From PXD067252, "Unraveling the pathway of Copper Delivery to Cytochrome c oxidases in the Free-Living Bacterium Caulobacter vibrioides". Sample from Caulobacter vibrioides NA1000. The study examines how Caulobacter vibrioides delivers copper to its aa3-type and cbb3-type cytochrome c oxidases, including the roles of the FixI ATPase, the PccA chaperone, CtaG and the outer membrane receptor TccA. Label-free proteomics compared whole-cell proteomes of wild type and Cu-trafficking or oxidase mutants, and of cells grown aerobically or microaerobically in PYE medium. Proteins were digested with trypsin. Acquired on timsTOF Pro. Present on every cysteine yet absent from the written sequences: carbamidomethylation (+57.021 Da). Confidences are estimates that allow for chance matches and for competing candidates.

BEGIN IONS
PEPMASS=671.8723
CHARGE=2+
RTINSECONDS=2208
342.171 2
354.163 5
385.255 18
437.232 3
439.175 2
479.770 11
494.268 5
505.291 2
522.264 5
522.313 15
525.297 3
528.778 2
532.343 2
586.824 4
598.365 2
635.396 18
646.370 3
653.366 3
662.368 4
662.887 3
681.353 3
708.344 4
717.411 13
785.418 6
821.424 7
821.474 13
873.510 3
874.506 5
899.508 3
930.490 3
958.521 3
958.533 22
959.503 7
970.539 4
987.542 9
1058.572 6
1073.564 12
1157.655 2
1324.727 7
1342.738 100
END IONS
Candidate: GLVDHWLHPIR
ID confidence: 99%
Also possible: none
Precursor error: -0.4 ppm | Bonds covered: 6 of 10 | Protein's organism: Caulobacter vibrioides
Labelled peaks: 385.255 = y3, 479.770 = y7²⁺, 494.268 = a5, 505.291 = y4-NH3, 522.264 = b5, 522.313 = y4, 635.396 = y5, 708.344 = b6, 821.424 = b7, 821.474 = y6, 958.533 = y7, 1073.564 = y8, 1342.738 = prec